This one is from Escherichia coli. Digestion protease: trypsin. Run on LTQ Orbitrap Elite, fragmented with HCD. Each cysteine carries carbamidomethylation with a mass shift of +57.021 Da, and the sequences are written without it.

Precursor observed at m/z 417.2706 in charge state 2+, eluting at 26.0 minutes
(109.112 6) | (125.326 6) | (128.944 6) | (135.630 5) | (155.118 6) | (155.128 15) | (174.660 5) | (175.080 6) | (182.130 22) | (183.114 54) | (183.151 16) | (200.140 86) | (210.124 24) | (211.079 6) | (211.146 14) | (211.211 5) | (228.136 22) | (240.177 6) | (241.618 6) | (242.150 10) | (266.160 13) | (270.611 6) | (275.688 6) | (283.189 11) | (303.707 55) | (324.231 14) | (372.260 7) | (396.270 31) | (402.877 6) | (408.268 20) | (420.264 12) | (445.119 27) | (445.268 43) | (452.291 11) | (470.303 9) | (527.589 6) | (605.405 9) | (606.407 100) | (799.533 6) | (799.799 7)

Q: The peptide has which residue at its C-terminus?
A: K, lysine.

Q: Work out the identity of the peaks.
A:
155.128 → y1
283.189 → y2
396.270 → y3
606.407 → y5
303.707 → y5 2+
228.136 → b2
266.160 → y2-NH3
210.124 → b2-H2O
420.264 → b4-H2O
200.140 → a2
408.268 → prec-H2O 2+
183.151 → internal-PI-CO
211.146 → internal-PI
242.150 → internal-LQ
324.231 → internal-PIL
452.291 → internal-PILQ

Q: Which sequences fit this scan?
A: QVPILQK[+8.0142]
Confidence in the match: 99%

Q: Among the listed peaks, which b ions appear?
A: b2.

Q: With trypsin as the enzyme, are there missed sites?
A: No missed sites.

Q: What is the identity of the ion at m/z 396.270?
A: Peak m/z 396.270 -> y3: the last 3 residues (LQK), charge 1+.